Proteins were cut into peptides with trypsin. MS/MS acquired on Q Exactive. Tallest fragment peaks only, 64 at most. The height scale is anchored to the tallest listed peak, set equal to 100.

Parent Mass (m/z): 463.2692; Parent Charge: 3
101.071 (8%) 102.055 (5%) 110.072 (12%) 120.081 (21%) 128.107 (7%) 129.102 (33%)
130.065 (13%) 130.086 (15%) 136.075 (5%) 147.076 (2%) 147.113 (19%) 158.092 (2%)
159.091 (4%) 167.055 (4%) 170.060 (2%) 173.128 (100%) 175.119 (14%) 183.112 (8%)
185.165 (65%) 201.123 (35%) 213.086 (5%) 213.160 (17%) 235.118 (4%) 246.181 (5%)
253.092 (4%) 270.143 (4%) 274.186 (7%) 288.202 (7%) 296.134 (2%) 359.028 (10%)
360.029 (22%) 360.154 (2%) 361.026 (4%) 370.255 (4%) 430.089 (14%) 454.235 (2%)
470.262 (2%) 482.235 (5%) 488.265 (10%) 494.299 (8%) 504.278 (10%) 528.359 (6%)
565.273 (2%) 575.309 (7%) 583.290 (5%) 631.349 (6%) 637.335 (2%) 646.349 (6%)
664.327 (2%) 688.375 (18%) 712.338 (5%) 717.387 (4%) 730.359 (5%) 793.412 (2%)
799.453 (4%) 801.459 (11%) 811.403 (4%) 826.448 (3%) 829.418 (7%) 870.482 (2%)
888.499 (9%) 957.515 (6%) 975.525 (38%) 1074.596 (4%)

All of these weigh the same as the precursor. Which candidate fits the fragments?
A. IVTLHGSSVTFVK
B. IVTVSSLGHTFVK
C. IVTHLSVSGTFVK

B, peptide IVTVSSLGHTFVK. Matches among the b and y ions: 5 for A, 11 for B and 5 for C.

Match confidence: 0.99
Assigned peaks:
* 110.072 = immonium H
* 120.081 = immonium F
* 129.102 = y1-H2O
* 130.086 = y1-NH3
* 147.113 = y1
* 185.165 = a2
* 213.160 = b2
* 246.181 = y2
* 296.134 = int GHT
* 488.265 = y9^2
* 494.299 = y4
* 631.349 = y5
* 688.375 = y6
* 801.459 = y7
* 870.482 = y8-H2O
* 888.499 = y8
* 957.515 = y9-H2O
* 975.525 = y9
* 1074.596 = y10